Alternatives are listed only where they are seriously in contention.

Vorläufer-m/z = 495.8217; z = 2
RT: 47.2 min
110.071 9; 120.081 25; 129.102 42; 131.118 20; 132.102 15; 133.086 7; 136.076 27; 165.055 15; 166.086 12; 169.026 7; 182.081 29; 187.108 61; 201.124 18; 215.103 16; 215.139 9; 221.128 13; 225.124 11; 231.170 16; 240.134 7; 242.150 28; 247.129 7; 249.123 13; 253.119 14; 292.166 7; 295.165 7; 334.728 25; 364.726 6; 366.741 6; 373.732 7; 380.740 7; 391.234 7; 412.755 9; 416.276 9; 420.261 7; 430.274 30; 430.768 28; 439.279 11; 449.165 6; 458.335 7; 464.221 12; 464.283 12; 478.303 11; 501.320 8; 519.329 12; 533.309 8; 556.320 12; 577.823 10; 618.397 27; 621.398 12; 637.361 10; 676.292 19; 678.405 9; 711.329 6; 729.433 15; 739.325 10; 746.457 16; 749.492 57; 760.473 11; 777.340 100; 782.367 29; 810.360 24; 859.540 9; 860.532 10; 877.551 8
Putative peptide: IQKYKVVL
P(correct): 99%
Modifications: none | Molecular formula: C48H83N11O11 | Theoretical neutral mass: 989.6274 Da | Mass error: +1.5 ppm | Bonds covered: 6 of 7 | Source protein: Sterol 26-hydroxylase, mitochondrial (CYP27A1, Q02318) | Order not shown by the fragments: K5-V6
Peak assignments:
ion	m/z
y1	132.102
imm. Y	136.076
b2-17	225.124
y2	231.170
b2	242.150
y6-17(2+)	366.741
b6(2+)	380.740
internal-YKV	391.234
internal-KYK	420.261
b7(2+)	430.274
y7-17(2+)	430.768
y7(2+)	439.279
y4	458.335
internal-KYKV	519.329
b4	533.309
y5	621.398
y6	749.492
b6	760.473
b7	859.540
y7-17	860.532
y7	877.551

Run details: Source species: Homo sapiens. Was there a digestion step? No, the peptides were measured without protease treatment. Instrument: Orbitrap Fusion Lumos; fragmentation: HCD.